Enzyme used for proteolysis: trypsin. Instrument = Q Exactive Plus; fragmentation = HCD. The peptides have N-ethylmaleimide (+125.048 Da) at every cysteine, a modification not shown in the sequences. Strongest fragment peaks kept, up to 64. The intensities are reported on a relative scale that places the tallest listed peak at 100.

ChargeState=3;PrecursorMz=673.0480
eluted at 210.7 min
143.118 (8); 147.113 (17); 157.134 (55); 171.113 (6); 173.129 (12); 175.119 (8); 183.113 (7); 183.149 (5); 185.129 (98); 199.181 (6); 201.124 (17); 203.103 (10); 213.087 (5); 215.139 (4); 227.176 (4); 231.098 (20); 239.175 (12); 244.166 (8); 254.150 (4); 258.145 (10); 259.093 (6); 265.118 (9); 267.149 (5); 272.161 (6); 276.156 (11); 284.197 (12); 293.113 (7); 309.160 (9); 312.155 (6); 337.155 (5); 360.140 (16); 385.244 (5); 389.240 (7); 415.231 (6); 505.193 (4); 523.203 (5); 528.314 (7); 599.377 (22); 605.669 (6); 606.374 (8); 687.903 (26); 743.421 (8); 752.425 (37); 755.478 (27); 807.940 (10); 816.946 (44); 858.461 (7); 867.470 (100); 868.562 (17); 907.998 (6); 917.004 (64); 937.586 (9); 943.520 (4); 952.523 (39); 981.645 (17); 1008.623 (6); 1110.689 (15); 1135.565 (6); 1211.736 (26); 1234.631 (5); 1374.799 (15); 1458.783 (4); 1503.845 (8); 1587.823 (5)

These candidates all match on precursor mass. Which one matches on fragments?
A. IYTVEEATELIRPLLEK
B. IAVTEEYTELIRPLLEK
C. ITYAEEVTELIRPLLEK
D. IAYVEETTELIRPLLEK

Answer: B, IAVTEEYTELIRPLLEK.

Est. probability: 0.99
Assigned peaks: 867.470 y14 2+, 185.129 b2, 917.004 y15 2+, 157.134 a2, 816.946 y13 2+, 952.523 y16 2+, 752.425 y12 2+, 755.478 y6, 1211.736 y10, 687.903 y11 2+, 599.377 y5, 231.098 int TE, 201.124 int VT, 868.562 y7, 981.645 y8, 147.113 y1, 360.140 int TEE, 1110.689 y9, 1374.799 y11, 173.129 int VT-CO, 284.197 b3, 276.156 y2, 807.940 y13-H2O 2+, 203.103 int TE-CO, 258.145 y2-H2O, 265.118 int YT, 143.118 int AV-CO, 1503.845 y12, 606.374 y10 2+, 743.421 y12-H2O 2+, 389.240 y3, 293.113 int EY, 183.113 int VT-H2O, 858.461 y14-H2O 2+, 171.113 int AV, 272.161 int AVT, 199.181 int LI-CO, 259.093 int EE, 907.998 y15-H2O 2+, 523.203 int TEEY, 213.087 int TE-H2O, 385.244 b4, 254.150 int AVT-H2O, 227.176 int LI, 943.520 y16-H2O 2+